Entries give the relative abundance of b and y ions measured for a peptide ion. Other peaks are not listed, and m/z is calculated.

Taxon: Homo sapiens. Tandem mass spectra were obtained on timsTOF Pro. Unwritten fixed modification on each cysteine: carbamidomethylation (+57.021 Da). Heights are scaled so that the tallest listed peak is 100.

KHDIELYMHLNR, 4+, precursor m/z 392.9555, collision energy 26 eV
BEGIN PEAKS
[539.305:100] [y4]
[402.246:59] [y3]
[289.162:39] [y2]
[270.156:29] [y4^2]
[335.676:26] [y5^2]
[494.272:24] [b4]
[381.188:22] [b3]
[623.315:22] [b5]
[670.345:20] [y5]
[312.161:17] [b5^2]
[833.409:17] [y6]
[1075.535:8] [y8]
END PEAKS

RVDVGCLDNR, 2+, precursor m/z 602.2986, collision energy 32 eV
BEGIN PEAKS
[527.294:100] [b5]
[833.393:86] [y7]
[289.162:74] [y2]
[687.324:69] [b6]
[256.177:68] [b2]
[371.204:65] [b3]
[800.408:57] [b7]
[948.420:53] [y8]
[915.435:47] [b8]
[734.325:45] [y6]
[1047.489:18] [y9]
[1029.478:15] [b9]
[470.272:14] [b4]
END PEAKS

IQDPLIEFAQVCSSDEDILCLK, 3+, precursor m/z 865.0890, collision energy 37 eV
BEGIN PEAKS
[357.177:100] [b3]
[670.297:83] [y11^2]
[533.312:58] [y4]
[809.440:52] [b7]
[1092.524:47] [y9]
[890.465:46] [y7]
[1438.655:42] [y12]
[956.509:41] [b8]
[567.314:35] [b5]
[1179.556:33] [y10]
[646.396:27] [y5]
[1027.546:27] [b9]
[1254.673:24] [b11]
[680.398:13] [b6]
[1155.604:13] [b10]
[420.228:11] [y3]
END PEAKS

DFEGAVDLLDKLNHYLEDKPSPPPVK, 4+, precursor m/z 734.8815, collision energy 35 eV
BEGIN PEAKS
[361.216:100] [y7^2]
[482.777:95] [y9^2]
[715.862:81] [b13^2]
[721.424:81] [y7]
[624.372:80] [y6]
[922.465:78] [b16^2]
[989.026:68] [y17^2]
[619.272:59] [b6]
[1159.623:51] [y20^2]
[603.840:49] [y11^2]
[734.299:49] [b7]
[392.145:46] [b3]
[1209.157:45] [y21^2]
[931.512:44] [y16^2]
[1206.673:42] [y11]
[343.234:38] [y3]
[263.103:37] [b2]
[1102.110:24] [y19^2]
[425.263:24] [y8^2]
[537.340:23] [y5]
[440.287:22] [y4]
[867.465:21] [y15^2]
[1045.568:21] [y18^2]
[964.546:20] [y9]
[753.901:9] [y13^2]
[849.519:8] [y8]
END PEAKS

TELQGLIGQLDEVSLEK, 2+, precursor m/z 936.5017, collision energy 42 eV
BEGIN PEAKS
[642.346:100] [b6]
[755.430:67] [b7]
[1117.573:66] [y10]
[529.262:65] [b5]
[231.098:63] [b2]
[344.182:60] [b3]
[472.240:59] [b4]
[476.271:50] [y4]
[932.494:34] [y8]
[1230.658:31] [y11]
[704.383:30] [y6]
[819.409:29] [y7]
[389.239:24] [y3]
[1528.822:24] [y14]
[276.155:23] [y2]
[1053.594:22] [b10]
[575.340:21] [y5]
[1400.763:20] [y13]
[940.510:20] [b9]
[1396.732:19] [b13]
[1060.552:17] [y9]
[812.451:14] [b8]
[1168.621:11] [b11]
[1343.742:6] [y12]
[1297.663:5] [b12]
END PEAKS

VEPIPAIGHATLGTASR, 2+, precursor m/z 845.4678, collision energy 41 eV
BEGIN PEAKS
[720.429:100] [b7]
[326.171:98] [b3]
[607.345:79] [b6]
[439.255:64] [b4]
[536.308:58] [b5]
[1251.680:53] [y13]
[434.236:50] [y4]
[1083.591:49] [y11]
[776.426:45] [y8]
[705.389:40] [y7]
[913.485:40] [y9]
[1461.817:38] [y15]
[970.506:35] [y10]
[604.341:34] [y6]
[1357.747:34] [b14]
[491.257:32] [y5]
[777.451:30] [b8]
[1154.628:14] [y12]
[914.509:11] [b9]
[1364.765:11] [y14]
END PEAKS

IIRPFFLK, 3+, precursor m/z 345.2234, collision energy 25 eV
BEGIN PEAKS
[383.277:100] [b3]
[260.197:95] [y2]
[627.398:94] [b5]
[407.265:79] [y3]
[460.789:70] [y7^2]
[774.466:58] [b6]
[807.488:49] [y6]
[651.386:40] [y5]
[554.334:24] [y4]
END PEAKS

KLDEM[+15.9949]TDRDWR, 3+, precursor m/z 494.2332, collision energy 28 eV
BEGIN PEAKS
[361.198:100] [y2]
[316.667:59] [y4^2]
[676.799:54] [y10^2]
[620.257:54] [y9^2]
[374.180:48] [y5^2]
[242.186:30] [b2]
[562.743:28] [y8^2]
[357.213:24] [b3]
[633.291:21] [b5]
[476.225:19] [y3]
[560.751:17] [b9^2]
[747.353:16] [y5]
[425.187:14] [b7^2]
[632.326:10] [y4]
END PEAKS